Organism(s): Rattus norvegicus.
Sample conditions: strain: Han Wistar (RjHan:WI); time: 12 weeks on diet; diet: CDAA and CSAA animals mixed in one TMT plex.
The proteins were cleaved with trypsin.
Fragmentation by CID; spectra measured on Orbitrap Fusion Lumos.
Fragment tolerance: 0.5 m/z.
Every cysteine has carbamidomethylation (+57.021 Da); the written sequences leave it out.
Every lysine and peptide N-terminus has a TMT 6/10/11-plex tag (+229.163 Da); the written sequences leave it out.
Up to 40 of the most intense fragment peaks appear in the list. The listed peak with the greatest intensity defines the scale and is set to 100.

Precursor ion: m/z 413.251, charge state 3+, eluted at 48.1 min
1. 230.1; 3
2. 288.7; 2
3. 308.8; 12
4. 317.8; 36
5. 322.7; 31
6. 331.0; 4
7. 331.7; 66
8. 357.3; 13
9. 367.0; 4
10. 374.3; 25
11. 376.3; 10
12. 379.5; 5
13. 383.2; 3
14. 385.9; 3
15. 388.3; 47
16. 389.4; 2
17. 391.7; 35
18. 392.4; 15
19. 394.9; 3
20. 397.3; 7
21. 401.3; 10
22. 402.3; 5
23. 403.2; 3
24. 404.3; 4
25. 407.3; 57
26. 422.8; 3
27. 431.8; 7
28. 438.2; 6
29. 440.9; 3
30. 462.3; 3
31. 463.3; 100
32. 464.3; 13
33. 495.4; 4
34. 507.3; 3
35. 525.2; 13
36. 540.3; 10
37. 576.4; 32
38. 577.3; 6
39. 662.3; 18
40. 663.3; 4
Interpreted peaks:
mz,ion
322.7,b4-H2O 2+
331.7,b4 2+
357.3,y4 2+
376.3,y1
388.3,b5 2+
407.3,prec-H2O 3+
431.8,b6 2+
438.2,b2
463.3,y2
464.3,y2 isotope
507.3,b3-H2O
525.2,b3
576.4,y3
577.3,y3 isotope
662.3,b4
663.3,b4 isotope
Plausible peptides:
* HASHISK, probability 0.99
Modifications: only the fixed ones | Elemental formula: C49[13C]8H94N14[15N]2O14 | Explained intensity: 68% | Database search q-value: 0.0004 | Protein's organism: Rattus norvegicus